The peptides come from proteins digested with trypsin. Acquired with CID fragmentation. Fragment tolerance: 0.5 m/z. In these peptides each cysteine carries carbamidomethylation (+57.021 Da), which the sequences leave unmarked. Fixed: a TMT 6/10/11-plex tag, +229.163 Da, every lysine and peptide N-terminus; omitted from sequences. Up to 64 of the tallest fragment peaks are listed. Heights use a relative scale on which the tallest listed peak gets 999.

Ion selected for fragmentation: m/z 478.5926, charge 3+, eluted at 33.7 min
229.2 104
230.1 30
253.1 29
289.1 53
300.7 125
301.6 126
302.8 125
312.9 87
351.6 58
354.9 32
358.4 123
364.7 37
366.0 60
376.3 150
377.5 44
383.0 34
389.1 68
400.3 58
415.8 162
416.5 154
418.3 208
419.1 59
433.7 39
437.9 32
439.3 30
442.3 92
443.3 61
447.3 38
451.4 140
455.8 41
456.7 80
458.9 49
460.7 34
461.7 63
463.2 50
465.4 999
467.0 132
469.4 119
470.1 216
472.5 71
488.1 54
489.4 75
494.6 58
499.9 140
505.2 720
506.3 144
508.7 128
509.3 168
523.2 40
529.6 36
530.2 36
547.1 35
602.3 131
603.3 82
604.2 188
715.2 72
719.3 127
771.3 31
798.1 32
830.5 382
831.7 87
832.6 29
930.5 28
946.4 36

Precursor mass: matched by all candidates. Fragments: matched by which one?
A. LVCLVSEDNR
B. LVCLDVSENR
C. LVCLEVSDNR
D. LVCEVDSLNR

B - LVCLDVSENR. Per candidate, the matched b and y ions number 7 for A, 13 for B, 7 for C and 9 for D.

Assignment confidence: confident
Assignments: {"253.1": "y4++", "289.1": "y2+", "302.8": "y5++", "358.4": "b4++", "400.3": "y3-H2O+", "415.8": "b5++", "418.3": "y3+", "419.1": "y3+ iso1", "442.3": "b2+", "465.4": "b6++", "499.9": "b7-H2O++", "505.2": "y4+", "506.3": "y4+ iso1", "508.7": "b7++", "602.3": "b3+", "604.2": "y5+", "719.3": "y6+", "830.5": "b5+", "831.7": "b5+ iso1"}